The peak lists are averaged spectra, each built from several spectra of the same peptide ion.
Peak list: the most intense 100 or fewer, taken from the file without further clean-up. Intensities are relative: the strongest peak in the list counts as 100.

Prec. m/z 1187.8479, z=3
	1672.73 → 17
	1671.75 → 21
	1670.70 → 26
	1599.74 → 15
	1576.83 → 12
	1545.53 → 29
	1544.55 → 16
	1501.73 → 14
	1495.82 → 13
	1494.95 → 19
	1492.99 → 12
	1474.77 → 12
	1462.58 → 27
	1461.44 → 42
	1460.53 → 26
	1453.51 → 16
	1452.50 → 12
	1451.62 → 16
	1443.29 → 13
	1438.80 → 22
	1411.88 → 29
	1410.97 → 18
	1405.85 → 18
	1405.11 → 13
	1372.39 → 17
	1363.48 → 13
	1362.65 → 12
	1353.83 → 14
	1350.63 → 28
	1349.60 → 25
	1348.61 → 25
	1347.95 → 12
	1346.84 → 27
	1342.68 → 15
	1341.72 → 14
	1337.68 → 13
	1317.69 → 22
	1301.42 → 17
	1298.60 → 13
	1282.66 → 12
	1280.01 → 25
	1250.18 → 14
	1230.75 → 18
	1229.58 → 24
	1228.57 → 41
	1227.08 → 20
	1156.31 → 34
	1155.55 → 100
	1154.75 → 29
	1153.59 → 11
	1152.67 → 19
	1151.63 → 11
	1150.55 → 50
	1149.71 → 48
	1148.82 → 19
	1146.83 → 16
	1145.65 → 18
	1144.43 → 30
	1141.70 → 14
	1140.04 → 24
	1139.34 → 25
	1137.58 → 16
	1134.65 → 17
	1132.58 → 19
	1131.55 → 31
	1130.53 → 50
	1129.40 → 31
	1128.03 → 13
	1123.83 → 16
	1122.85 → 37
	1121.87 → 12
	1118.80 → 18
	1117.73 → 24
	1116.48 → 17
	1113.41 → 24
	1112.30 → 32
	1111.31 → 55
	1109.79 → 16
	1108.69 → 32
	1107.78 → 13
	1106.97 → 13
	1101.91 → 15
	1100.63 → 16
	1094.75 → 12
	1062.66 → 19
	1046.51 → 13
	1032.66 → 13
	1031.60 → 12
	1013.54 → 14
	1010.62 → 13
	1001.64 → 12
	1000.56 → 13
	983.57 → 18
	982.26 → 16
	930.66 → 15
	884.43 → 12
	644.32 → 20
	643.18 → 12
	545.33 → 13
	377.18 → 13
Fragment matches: 377.18 [y3+ +DDK], 643.18 [y5+ +S(+79.97)V], 1129.40 [y9+], 1228.57 [y10+ +V], 1341.72 [y11+ +I], 1599.74 [y13+ +EE], 1670.70 [y14+ +A], 1107.78 [y19++], 1348.61 [b12+], 1046.51 [b19++], 1111.31 [b20++ +E], 644.32 [y6-H3PO4+], 1130.53 [y10-H3PO4+], 1501.73 [y13-H3PO4+], 1137.58 [b11-H3PO4+], 1494.95 [b27-H3PO4++], 545.33 [y5-H3PO4+ or b10-H2O++], 1155.55 [prec-H3PO4+++], 1131.55 [y10-H3PO4+ isotope], 1229.58 [y10+ isotope], 1342.68 [y11+ isotope], 1349.60 [b12+ isotope]
Interpretation: VSVHEGS(+79.97)TTEQILDESVAEEIVEEEVS(+79.97)VDDK
Chance of being right: 0.30
Not ruled out: VS(+79.97)VHEGSTTEQILDESVAEEIVEEEVS(+79.97)VDDK - 0.30; VSVHEGST(+79.97)TEQILDESVAEEIVEEEVS(+79.97)VDDK - 0.15; VSVHEGSTT(+79.97)EQILDESVAEEIVEEEVS(+79.97)VDDK - 0.15
The peaks do not settle the modification site.

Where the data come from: Species sampled: Plasmodium falciparum. Fragmentation: CID. Fragment tolerance: 0.5 m/z.